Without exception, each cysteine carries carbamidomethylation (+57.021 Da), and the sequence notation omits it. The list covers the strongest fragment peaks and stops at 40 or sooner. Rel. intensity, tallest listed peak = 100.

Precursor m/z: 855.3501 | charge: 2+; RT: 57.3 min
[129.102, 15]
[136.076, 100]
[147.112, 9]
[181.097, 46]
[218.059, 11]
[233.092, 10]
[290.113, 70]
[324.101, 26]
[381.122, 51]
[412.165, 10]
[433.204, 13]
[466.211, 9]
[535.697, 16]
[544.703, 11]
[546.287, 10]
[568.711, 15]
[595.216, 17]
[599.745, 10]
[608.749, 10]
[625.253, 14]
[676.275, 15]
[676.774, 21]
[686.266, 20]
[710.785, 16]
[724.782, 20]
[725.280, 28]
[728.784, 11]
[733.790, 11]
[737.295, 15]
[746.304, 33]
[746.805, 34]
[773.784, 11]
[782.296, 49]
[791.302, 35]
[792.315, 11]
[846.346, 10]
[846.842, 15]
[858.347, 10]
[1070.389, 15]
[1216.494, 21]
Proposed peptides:
#1 YCGLPGEYWLGNDK and a calcium ion in place of two protons (+37.947 Da), position not fixed by the fragments: tentative
Fragment annotation:
  136.08 immonium Y
  381.12 b(3)
  324.10 b(2)
  1216.49 y(10)
  846.84 parent-NH3^2+
  129.10 y(1)-H2O
  433.20 y(4)
  599.75 y(10)-H2O^2+
  846.35 parent-H2O^2+
  546.29 y(5)
  608.75 y(10)^2+
  147.11 y(1)

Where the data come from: Sample source (organism): Mus musculus. Sample details: strain: CD1; material: plasma; extract: heparin-bound fraction; health: normal pancreas. Protease used: trypsin. Recorded on Q Exactive.